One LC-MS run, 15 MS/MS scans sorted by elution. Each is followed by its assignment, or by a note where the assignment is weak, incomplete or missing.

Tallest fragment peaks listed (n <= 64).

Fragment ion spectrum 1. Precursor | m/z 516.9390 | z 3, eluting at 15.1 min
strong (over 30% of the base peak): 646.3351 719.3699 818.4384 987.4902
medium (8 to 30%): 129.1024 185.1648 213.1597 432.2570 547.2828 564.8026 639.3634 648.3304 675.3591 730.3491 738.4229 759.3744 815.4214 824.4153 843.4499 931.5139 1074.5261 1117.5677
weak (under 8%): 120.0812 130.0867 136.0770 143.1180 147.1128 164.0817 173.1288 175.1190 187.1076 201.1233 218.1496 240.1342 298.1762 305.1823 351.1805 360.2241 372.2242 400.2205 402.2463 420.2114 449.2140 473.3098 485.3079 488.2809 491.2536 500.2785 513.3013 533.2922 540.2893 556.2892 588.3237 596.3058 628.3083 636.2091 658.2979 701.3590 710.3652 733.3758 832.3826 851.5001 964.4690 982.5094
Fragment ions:
y1+ 147.1128
y2+ 218.1496
y3+ 305.1823
y4+ 420.2114
y5+ 533.2922
y8+ 843.4499
y9++ 500.2785
y10++ 564.8026
y11++ 646.3351
y1-H2O+ 129.1024
y1-NH3+ 130.0867
y2-NH3+ 201.1233
b3-H2O+ 240.1342
Y immonium 136.0770
Sequence: GSLYERPVNIDSAK
Probability: 99%
Mods: none
Precursor mass error: +0.5 ppm
Bond coverage: 9 of 13
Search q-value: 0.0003
Apparently also in the isolation window: KGVDIC[Carbamidomethyl]GM[Oxidation]SDLGGVK/3 at m/z 517.92, with y4+ 360.2241, b4+ 400.2205, y5+ 473.3098, b5+ 513.3013, b7+ 730.3491

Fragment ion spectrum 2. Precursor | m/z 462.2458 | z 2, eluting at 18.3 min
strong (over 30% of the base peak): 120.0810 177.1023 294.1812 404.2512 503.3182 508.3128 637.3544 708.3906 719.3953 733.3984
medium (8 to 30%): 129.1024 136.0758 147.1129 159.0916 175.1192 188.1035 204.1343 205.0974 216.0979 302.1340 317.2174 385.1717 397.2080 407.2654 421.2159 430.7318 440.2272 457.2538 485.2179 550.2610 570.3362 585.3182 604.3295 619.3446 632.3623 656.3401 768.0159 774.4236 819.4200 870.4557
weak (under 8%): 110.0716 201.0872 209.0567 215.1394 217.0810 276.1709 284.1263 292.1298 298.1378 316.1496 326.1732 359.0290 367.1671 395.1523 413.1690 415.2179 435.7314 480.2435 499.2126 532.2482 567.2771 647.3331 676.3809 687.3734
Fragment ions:
y1+ 147.1129
y2+ 204.1343
y3+ 317.2174
y4+ 404.2512
y5+ 503.3182
y6+ 632.3623
y7+ 719.3953
b2+ 205.0974
b3+ 292.1298
y1-H2O+ 129.1024
a2+ 177.1023
internal SEV-H2O 298.1378
internal SEV 316.1496
F immonium 120.0810
Sequence: GFSEVSLGK
Probability: 99%
Mods: none
Precursor mass error: +1.1 ppm
Bond coverage: 7 of 8
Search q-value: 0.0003

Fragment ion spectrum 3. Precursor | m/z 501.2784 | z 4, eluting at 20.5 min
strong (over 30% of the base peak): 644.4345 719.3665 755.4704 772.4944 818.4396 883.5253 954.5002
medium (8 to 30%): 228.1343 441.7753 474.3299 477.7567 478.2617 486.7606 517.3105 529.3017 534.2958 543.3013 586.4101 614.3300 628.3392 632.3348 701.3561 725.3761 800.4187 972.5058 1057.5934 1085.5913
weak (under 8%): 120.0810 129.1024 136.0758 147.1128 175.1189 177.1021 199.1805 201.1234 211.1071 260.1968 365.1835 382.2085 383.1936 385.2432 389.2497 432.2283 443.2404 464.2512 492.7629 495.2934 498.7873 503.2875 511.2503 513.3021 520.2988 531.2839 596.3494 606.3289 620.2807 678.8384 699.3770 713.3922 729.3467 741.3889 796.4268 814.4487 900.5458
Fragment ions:
y1+ 175.1189
y3+ 389.2497
y4+ 517.3105
y5+ 632.3348
y6+ 719.3665
y7+ 818.4396
b5+ 614.3300
b6+ 713.3922
b7+ 814.4487
b8++ 443.2404
b9+ 972.5058
b9++ 486.7606
b10+ 1085.5913
b10++ 543.3013
y6-H2O+ 701.3561
y7-H2O+ 800.4187
b7-H2O+ 796.4268
b9-H2O+ 954.5002
b9-H2O++ 477.7567
b10-H2O++ 534.2958
a10+ 1057.5934
internal VT 201.1234
Sequence: VKRDDVTASLVVSDQTLR
Probability: 99%
Mods: none
Precursor mass error: -0.5 ppm
Bond coverage: 12 of 17
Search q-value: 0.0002
Apparently also in the isolation window: VQQGITLIK/2 at m/z 500.31, with y1+ 147.1128, b2+ 228.1343, y2+ 260.1968, y4+ 474.3299, y6+ 644.4345, y7+ 772.4944, y8+ 900.5458

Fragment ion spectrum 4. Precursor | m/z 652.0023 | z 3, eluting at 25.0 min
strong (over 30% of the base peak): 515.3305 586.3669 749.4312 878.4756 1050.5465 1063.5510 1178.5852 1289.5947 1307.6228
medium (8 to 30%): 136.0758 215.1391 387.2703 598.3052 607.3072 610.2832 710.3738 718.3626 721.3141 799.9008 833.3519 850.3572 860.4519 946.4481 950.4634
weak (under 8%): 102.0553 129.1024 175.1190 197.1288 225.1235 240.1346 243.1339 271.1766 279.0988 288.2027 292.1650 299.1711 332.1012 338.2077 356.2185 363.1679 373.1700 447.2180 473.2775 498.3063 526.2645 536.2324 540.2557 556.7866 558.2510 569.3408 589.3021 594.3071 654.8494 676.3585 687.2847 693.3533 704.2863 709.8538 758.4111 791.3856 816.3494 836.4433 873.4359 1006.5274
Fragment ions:
y1+ 175.1190
y2+ 288.2027
y3+ 387.2703
y4+ 515.3305
y5+ 586.3669
y6+ 749.4312
y7+ 878.4756
y8+ 1006.5274
y9+ 1063.5510
y10+ 1178.5852
y11+ 1307.6228
y12++ 718.3626
y13++ 799.9008
b2+ 243.1339
b3+ 356.2185
y2-NH3+ 271.1766
y4-NH3+ 498.3063
y5-NH3+ 569.3408
y12-NH3++ 709.8538
y13-NH3++ 791.3856
b2-H2O+ 225.1235
b3-H2O+ 338.2077
b6-H2O+ 758.4111
b7-H2O+ 873.4359
a1+ 102.0553
a2+ 215.1391
internal YK 292.1650
internal AQV 299.1711
internal YAQ 363.1679
internal KED 373.1700
internal YKED 536.2324
Y immonium 136.0758
Sequence: ELIYKEDGQEYAQVIR
Probability: 99%
Mods: none
Precursor mass error: +0.4 ppm
Bond coverage: 14 of 15
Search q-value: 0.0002

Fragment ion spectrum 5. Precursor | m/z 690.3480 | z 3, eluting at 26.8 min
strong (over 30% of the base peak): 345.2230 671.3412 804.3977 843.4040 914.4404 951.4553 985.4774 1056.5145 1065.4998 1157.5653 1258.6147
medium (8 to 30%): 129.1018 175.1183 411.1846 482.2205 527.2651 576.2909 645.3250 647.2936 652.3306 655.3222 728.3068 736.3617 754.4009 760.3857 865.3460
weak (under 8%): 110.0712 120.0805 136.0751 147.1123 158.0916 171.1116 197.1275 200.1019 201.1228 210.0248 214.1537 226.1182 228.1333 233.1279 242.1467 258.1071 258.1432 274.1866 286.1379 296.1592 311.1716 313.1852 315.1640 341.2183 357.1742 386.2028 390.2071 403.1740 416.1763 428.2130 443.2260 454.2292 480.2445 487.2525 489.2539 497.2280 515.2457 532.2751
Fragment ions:
y1+ 175.1183
y4+ 390.2071
y5+ 527.2651
y6+ 655.3222
y8+ 843.4040
y9+ 914.4404
y10+ 985.4774
y11+ 1056.5145
y12+ 1157.5653
y13+ 1258.6147
y16++ 736.3617
b2+ 242.1467
b3+ 313.1852
b4+ 428.2130
y1-NH3+ 158.0916
b3-NH3+ 296.1592
b4-NH3+ 411.1846
b5-NH3+ 482.2205
b7-NH3+ 652.3306
a2+ 214.1537
internal AV 171.1116
internal ADA 258.1071
internal DAV 286.1379
internal AAAT 315.1640
internal ADAV 357.1742
H immonium 110.0712
Sequence: QLADAVAAATTAAASTQHGTGR
Probability: 99%
Mods: none
Precursor mass error: -3.7 ppm
Bond coverage: 14 of 21
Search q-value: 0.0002

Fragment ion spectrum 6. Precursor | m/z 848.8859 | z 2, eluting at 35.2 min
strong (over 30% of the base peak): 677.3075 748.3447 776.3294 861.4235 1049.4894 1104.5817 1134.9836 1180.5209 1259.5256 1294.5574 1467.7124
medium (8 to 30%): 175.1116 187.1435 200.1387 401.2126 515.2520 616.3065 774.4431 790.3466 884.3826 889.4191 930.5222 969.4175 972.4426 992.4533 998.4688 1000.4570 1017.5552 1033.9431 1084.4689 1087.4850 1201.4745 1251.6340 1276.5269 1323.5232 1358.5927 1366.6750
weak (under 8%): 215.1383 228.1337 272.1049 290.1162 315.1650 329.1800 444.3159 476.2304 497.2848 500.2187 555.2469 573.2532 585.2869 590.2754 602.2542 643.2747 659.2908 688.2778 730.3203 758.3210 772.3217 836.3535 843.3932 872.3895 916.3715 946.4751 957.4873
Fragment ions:
y4+ 476.2304
y5+ 590.2754
y6+ 677.3075
y7+ 748.3447
y8+ 861.4235
y9+ 992.4533
y10+ 1049.4894
y11+ 1180.5209
y12+ 1294.5574
b3+ 290.1162
b8+ 836.3535
y2-H2O+ 200.1387
y3-H2O+ 329.1800
y5-NH3+ 573.2532
y6-H2O+ 659.2908
b3-H2O+ 272.1049
b5-NH3+ 500.2187
b7-NH3+ 688.2778
internal SLN 315.1650
Sequence: AMSLNMGMLASNEEAK
Probability: 99%
Mods: none
Precursor mass error: -3.4 ppm
Bond coverage: 10 of 15
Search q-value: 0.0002

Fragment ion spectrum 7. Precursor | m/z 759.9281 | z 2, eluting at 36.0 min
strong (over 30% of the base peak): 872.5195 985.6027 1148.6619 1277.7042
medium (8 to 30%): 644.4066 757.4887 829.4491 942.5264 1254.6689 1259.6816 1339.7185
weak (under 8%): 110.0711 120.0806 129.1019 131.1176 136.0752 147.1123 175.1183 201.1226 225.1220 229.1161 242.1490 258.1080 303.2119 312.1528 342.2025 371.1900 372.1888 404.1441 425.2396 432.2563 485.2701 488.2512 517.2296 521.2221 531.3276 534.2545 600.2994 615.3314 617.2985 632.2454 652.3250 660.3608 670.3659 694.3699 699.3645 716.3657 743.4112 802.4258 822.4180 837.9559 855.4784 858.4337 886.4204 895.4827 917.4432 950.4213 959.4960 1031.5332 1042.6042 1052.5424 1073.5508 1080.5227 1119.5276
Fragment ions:
y1+ 175.1183
y2+ 303.2119
y3+ 432.2563
y4+ 531.3276
y5+ 644.4066
y6+ 757.4887
y7+ 872.5195
y8+ 985.6027
y9+ 1148.6619
y10+ 1277.7042
b2+ 242.1490
b3+ 371.1900
b4+ 534.2545
y7-NH3+ 855.4784
y10-H2O+ 1259.6816
y11-H2O++ 694.3699
b2-NH3+ 225.1220
b4-NH3+ 517.2296
b7-NH3+ 858.4337
internal ID-CO 201.1226
internal ID 229.1161
internal QE 258.1080
internal IDI 342.2025
internal EYID 521.2221
Y immonium 136.0752
Sequence: LQEYIDILVEKR
Probability: 99%
Mods: none
Precursor mass error: -2.4 ppm
Bond coverage: 10 of 11
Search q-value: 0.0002

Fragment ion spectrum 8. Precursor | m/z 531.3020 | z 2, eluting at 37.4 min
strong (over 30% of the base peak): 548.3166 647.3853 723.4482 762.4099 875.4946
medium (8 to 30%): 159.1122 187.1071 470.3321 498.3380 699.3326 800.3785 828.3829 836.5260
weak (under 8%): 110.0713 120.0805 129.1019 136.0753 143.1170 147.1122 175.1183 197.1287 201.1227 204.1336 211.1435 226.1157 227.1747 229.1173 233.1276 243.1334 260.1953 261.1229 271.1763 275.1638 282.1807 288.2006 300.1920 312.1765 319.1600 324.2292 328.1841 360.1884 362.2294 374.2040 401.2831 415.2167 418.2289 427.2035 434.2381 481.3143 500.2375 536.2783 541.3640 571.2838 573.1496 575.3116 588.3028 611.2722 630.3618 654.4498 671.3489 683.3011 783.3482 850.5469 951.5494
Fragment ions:
y1+ 175.1183
y2+ 288.2006
y4+ 548.3166
y5+ 647.3853
y6+ 762.4099
y7+ 875.4946
b2+ 187.1071
b3+ 300.1920
b4+ 415.2167
y2-NH3+ 271.1763
y3-NH3+ 434.2381
y5-NH3+ 630.3618
b3-H2O+ 282.1807
a2+ 159.1122
internal VP 197.1287
internal LD-CO 201.1227
internal LD 229.1173
internal PY-CO 233.1276
internal PY 261.1229
internal VLD 328.1841
internal VPY 360.1884
internal PYL 374.2040
Y immonium 136.0753
Sequence: SVLDVPYLR
Probability: 99%
Mods: none
Precursor mass error: -2.1 ppm
Bond coverage: 6 of 8
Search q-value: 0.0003

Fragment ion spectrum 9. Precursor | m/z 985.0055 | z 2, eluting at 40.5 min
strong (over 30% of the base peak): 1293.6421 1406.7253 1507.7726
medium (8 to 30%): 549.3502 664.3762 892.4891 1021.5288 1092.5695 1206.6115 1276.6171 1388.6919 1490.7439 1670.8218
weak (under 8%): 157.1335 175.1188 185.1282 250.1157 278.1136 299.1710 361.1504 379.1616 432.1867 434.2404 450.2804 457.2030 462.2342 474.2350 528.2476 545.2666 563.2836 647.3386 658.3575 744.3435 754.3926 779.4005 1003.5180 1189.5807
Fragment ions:
y1+ 175.1188
y3+ 450.2804
y4+ 549.3502
y5+ 664.3762
y6+ 779.4005
y7+ 892.4891
y8+ 1021.5288
y9+ 1092.5695
y10+ 1206.6115
y11+ 1293.6421
y12+ 1406.7253
y13+ 1507.7726
y13++ 754.3926
y14+ 1670.8218
b2+ 185.1282
b3+ 299.1710
b4+ 462.2342
b5+ 563.2836
y8-H2O+ 1003.5180
y10-NH3+ 1189.5807
y11-NH3+ 1276.6171
y13-NH3+ 1490.7439
b5-H2O+ 545.2666
b6-H2O+ 658.3575
a2+ 157.1335
a4+ 434.2404
internal NY 278.1136
internal NYT-H2O 361.1504
internal NYT 379.1616
Sequence: ALNYTLSNAELDDVFKR
Probability: 99%
Mods: none
Precursor mass error: +0.6 ppm
Bond coverage: 14 of 16
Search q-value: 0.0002

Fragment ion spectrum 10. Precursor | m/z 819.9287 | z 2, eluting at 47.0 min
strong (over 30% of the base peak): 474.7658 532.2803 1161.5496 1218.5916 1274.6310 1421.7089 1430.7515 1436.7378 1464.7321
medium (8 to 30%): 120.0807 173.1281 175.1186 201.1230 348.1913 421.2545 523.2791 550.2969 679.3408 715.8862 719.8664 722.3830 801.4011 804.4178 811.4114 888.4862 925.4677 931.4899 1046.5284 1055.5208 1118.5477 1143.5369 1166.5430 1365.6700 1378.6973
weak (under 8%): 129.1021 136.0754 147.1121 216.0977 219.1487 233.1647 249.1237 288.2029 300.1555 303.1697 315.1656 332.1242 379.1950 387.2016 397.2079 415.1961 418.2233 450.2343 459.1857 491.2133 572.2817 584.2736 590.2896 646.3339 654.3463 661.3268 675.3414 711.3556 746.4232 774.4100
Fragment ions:
y1+ 175.1186
y3+ 421.2545
y4+ 550.2969
y5+ 679.3408
y6++ 418.2233
y7++ 474.7658
y8++ 532.2803
y10++ 646.3339
y11++ 719.8664
b2+ 201.1230
b3+ 348.1913
b7+ 804.4178
b10+ 1218.5916
b11+ 1365.6700
b12+ 1464.7321
y5-H2O+ 661.3268
y7-NH3+ 931.4899
y8-NH3+ 1046.5284
y8-H2O++ 523.2791
y9-NH3+ 1161.5496
y10-NH3+ 1274.6310
y11-NH3+ 1421.7089
y11-NH3++ 711.3556
a2+ 173.1281
a12+ 1436.7378
p-NH3++ 811.4114
internal REE 415.1961
internal FIDD 491.2133
F immonium 120.0807
Sequence: SIFIDDLREEFVR
Probability: 99%
Mods: none
Precursor mass error: +0.9 ppm
Bond coverage: 10 of 12
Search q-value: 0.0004

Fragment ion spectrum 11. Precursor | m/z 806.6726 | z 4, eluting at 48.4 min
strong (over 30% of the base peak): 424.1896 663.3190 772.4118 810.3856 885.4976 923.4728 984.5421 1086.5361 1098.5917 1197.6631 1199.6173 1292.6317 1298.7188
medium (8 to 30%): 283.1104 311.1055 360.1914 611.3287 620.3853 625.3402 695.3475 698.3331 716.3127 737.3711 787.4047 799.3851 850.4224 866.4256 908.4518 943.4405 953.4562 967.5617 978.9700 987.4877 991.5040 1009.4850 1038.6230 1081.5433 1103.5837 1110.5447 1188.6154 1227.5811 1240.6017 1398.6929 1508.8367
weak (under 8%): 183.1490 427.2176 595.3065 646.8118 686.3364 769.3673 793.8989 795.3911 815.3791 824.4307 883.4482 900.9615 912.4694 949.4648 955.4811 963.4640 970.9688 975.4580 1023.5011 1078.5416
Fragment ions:
y5+ 625.3402
y6+ 772.4118
y7+ 885.4976
y9+ 1098.5917
y10+ 1197.6631
y11+ 1298.7188
y13+ 1508.8367
y19++ 1103.5837
b2+ 311.1055
b3+ 424.1896
b14++ 793.8989
b17++ 963.4640
b3-CH4SO+ 360.1914
b8-CH4SO+ 883.4482
a2+ 283.1104
internal PLSE 427.2176
internal PLSEPA 595.3065
internal PLKDDE 698.3331
Sequence: M[Oxidation]YLPLSEPAPLKDDEPITVNVLFNHVQK
Probability: 90%
Mods: oxidation on M1
Precursor mass error: -0.7 ppm
Bond coverage: 11 of 27
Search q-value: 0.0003

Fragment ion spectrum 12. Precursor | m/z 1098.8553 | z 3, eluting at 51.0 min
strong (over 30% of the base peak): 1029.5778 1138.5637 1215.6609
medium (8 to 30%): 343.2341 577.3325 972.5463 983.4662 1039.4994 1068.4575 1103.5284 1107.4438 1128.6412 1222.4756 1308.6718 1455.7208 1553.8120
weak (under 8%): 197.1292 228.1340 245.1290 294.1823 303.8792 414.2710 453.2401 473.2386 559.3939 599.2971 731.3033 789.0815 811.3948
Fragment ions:
y3+ 343.2341
y4+ 414.2710
y5+ 577.3325
y9+ 972.5463
y10+ 1029.5778
y11+ 1128.6412
y12+ 1215.6609
y14-NH3+ 1455.7208
internal PV 197.1292
internal NL 228.1340
Sequence: SAGQGMDELGSLM[Oxidation]LGNGGMQESVGPNLAYAPVK
Probability: 20%
Could also be: SAGQGM[Oxidation]DELGSLMLGNGGMQESVGPNLAYAPVK - 20%; SAGQGMDELGSLMLGNGGM[Oxidation]QESVGPNLAYAPVK - 20%

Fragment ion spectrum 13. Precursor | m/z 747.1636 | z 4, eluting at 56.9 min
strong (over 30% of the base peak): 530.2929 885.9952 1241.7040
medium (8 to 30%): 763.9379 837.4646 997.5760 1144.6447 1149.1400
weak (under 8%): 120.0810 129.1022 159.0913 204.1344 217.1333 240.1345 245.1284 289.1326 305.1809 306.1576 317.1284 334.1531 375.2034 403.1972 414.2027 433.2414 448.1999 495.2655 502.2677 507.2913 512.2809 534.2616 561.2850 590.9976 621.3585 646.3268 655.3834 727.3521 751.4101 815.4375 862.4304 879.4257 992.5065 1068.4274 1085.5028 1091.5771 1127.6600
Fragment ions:
y2+ 204.1344
y3+ 305.1809
y4+ 433.2414
y5+ 530.2929
y14++ 763.9379
y15++ 837.4646
y16++ 885.9952
y16+++ 590.9976
y22++ 1149.1400
b2+ 334.1531
b3+ 448.1999
b4+ 561.2850
y1-H2O+ 129.1022
y5-H2O+ 512.2809
a2+ 306.1576
internal PF-CO 217.1333
internal PF 245.1284
internal FNL 375.2034
F immonium 120.0810
W immonium 159.0913
Sequence: WFNLKPGSATLPFFGVRPVILDPQTGK
Probability: 90%
Mods: none
Precursor mass error: -0.8 ppm
Bond coverage: 11 of 26
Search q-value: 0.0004

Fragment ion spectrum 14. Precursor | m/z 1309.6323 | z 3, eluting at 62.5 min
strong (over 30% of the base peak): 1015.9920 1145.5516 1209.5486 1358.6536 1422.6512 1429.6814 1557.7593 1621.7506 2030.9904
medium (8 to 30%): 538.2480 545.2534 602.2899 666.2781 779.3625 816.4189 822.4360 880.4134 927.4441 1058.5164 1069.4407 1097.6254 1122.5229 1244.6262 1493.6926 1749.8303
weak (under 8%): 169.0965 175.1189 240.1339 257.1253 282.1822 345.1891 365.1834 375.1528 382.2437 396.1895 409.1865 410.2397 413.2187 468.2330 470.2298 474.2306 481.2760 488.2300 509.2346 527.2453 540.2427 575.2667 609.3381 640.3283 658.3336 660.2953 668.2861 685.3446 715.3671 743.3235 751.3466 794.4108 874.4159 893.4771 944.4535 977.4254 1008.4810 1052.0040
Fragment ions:
y1+ 175.1189
y3+ 409.1865
y5+ 666.2781
y6+ 779.3625
y7+ 880.4134
y8+ 1008.4810
y9+ 1122.5229
y10+ 1209.5486
y12+ 1422.6512
y13+ 1493.6926
y15+ 1621.7506
y16+ 1749.8303
y19+ 2030.9904
y19++ 1015.9920
b6+ 545.2534
b7+ 658.3336
b9+ 874.4159
y3-CH4SO+ 345.1891
y4-CH4SO+ 474.2306
y5-CH4SO+ 602.2899
y6-CH4SO+ 715.3671
y7-CH4SO+ 816.4189
y9-CH4SO+ 1058.5164
y10-CH4SO+ 1145.5516
y12-CH4SO+ 1358.6536
y15-CH4SO+ 1557.7593
b3-H2O+ 240.1339
b6-H2O+ 527.2453
b7-H2O+ 640.3283
b10-H2O+ 927.4441
internal AP 169.0965
internal QQ 257.1253
internal PAL 282.1822
internal PALQ 410.2397
Sequence: GISSEAISEAYSAFQQGVAPALQGAANVSNQTIQESM[Oxidation]R
Probability: 90%
Mods: oxidation on M37
Precursor mass error: -0.0 ppm
Bond coverage: 16 of 37
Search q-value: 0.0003

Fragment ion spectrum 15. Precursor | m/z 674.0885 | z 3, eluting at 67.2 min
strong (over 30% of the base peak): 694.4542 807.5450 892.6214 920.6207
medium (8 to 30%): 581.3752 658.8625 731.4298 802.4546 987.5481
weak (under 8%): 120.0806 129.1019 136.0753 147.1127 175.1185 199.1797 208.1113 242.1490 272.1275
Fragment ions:
y1+ 147.1127
y7+ 731.4298
y8+ 802.4546
y10+ 987.5481
b5+ 581.3752
b6+ 694.4542
b7+ 807.5450
b8+ 920.6207
y1-H2O+ 129.1019
b3-H2O++ 175.1185
Sequence: IRPTIILLIGQATAELLGK
Probability: 90%
Mods: none
Precursor mass error: -1.0 ppm
Bond coverage: 8 of 18
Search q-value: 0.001

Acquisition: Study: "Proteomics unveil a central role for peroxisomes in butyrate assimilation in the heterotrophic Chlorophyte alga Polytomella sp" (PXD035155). In terms of species, the sample is from Polytomella sp. SAG 198.80. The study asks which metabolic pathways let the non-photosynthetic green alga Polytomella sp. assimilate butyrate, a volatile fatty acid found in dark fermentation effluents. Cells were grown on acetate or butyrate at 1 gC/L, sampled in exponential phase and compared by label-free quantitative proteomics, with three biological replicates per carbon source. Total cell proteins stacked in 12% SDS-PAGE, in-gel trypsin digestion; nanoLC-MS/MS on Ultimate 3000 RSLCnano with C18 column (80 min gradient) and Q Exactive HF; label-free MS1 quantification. Recorded for this sample: strain: SAG 198.80; material: cells; medium: HBP medium with butyrate (1 gC/L); time: exponential growth phase. The sample was digested using trypsin. Instrument for these spectra: Q Exactive HF.